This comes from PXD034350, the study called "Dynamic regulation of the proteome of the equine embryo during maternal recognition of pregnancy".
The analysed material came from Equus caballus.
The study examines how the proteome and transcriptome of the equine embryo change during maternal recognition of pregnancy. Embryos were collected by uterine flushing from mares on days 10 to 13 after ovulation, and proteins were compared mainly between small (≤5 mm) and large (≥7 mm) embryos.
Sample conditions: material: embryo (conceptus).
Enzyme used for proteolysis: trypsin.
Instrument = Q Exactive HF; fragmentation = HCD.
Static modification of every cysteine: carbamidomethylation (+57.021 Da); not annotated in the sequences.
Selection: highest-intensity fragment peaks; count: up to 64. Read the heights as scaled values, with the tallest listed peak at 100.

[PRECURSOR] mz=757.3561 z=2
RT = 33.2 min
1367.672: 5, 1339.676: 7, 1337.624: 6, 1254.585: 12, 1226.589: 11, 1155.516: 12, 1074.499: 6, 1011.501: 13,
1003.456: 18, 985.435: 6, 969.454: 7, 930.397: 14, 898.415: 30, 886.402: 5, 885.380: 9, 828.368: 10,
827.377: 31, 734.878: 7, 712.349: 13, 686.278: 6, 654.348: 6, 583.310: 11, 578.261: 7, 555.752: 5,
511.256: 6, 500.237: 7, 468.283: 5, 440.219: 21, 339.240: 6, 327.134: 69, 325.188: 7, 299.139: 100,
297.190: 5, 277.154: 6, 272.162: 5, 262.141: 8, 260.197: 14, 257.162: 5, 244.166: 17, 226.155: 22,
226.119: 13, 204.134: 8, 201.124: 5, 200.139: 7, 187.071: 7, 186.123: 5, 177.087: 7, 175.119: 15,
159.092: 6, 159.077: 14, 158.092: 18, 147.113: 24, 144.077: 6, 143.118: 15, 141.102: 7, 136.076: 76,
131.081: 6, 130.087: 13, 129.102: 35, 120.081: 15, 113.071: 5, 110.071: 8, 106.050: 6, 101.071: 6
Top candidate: YYLAPKIEDEDAS - 0.90
PTMs: none | Matched intensity: 42% | Backbone bonds with an ion: 5 of 12 | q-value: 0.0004 | Neutral mass: 1512.698 Da | Order not fixed by the main ion series: P5-D11
Annotated peaks:
1367.672: 5 [unknown], 1339.676: 7 [unknown], 1337.624: 6 [b(11)], 1254.585: 12 [unknown], 1226.589: 11 [unknown], 1155.516: 12 [unknown], 1074.499: 6 [y(10)], 1011.501: 13 [unknown],
1003.456: 18 [y(9)], 985.435: 6 [unknown], 969.454: 7 [unknown], 930.397: 14 [unknown], 898.415: 30 [unknown], 886.402: 5 [unknown], 885.380: 9 [unknown], 828.368: 10 [unknown],
827.377: 31 [unknown], 734.878: 7 [unknown], 712.349: 13 [int PKIEDE], 686.278: 6 [unknown], 654.348: 6 [unknown], 583.310: 11 [int PKIED], 578.261: 7 [unknown], 555.752: 5 [unknown],
511.256: 6 [b(4)], 500.237: 7 [unknown], 468.283: 5 [int PKIE], 440.219: 21 [b(3)], 339.240: 6 [int PKI], 327.134: 69 [b(2)], 325.188: 7 [unknown], 299.139: 100 [a(2)],
297.190: 5 [int APK], 277.154: 6 [unknown], 272.162: 5 [unknown], 262.141: 8 [unknown], 260.197: 14 [unknown], 257.162: 5 [unknown], 244.166: 17 [unknown], 226.155: 22 [unknown],
226.119: 13 [unknown], 204.134: 8 [unknown], 201.124: 5 [unknown], 200.139: 7 [unknown], 187.071: 7 [unknown], 186.123: 5 [unknown], 177.087: 7 [y(2)], 175.119: 15 [unknown],
159.092: 6 [unknown], 159.077: 14 [y(2)-H2O], 158.092: 18 [unknown], 147.113: 24 [unknown], 144.077: 6 [unknown], 143.118: 15 [unknown], 141.102: 7 [unknown], 136.076: 76 [imm Y],
131.081: 6 [unknown], 130.087: 13 [unknown], 129.102: 35 [unknown], 120.081: 15 [unknown], 113.071: 5 [unknown], 110.071: 8 [unknown], 106.050: 6 [y(1)], 101.071: 6 [unknown]